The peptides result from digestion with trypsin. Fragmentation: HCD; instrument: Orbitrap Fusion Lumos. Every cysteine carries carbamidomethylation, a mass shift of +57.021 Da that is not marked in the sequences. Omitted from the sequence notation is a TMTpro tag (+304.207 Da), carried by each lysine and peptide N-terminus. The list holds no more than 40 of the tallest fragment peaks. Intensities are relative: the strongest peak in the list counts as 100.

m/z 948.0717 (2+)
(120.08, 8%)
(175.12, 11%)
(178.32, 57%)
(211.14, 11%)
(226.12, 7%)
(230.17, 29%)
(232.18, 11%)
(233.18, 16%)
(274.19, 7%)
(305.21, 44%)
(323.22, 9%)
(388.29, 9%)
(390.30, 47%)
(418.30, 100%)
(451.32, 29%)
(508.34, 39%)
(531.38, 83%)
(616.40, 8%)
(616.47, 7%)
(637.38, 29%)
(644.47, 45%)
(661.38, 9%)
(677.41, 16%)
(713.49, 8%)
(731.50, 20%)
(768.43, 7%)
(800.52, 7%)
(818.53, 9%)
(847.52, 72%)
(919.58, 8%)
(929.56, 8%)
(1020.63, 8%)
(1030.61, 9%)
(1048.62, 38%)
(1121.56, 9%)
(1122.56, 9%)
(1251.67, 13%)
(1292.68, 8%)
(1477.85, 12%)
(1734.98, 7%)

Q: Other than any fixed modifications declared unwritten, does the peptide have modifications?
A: No, nothing to report.

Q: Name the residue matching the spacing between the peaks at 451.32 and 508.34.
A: The observed gap, 57.02, agrees with the residue mass of glycine (G), 57.02.

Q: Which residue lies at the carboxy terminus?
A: K, that is, lysine.

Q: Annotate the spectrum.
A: 451.32 (y1 +K); 508.34 (y2 +G); 637.38 (y3 +E); 847.52 (y5 +PI); 1251.67 (y9); 1477.85 (y11 +LL); 418.30 (b1 +L); 531.38 (b2 +L); 644.47 (b3 +L); 731.50 (b4 +S); 818.53 (b5 +S); 1048.62 (b7 +ET); 713.49 (b4-18); 800.52 (b5-18); 929.56 (b6-18); 1030.61 (b7-18); 390.30 (a1); 616.47 (a3); 1020.63 (a7); 211.14 (int PI); 305.21 (tag ion)

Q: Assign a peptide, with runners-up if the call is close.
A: LLLSSETPIEGK
P(correct): 99%
Other candidates: none

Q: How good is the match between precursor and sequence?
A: The calculated m/z comes out at 948.0709, for an error of +0.9 ppm.

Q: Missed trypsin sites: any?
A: Missed sites: 0.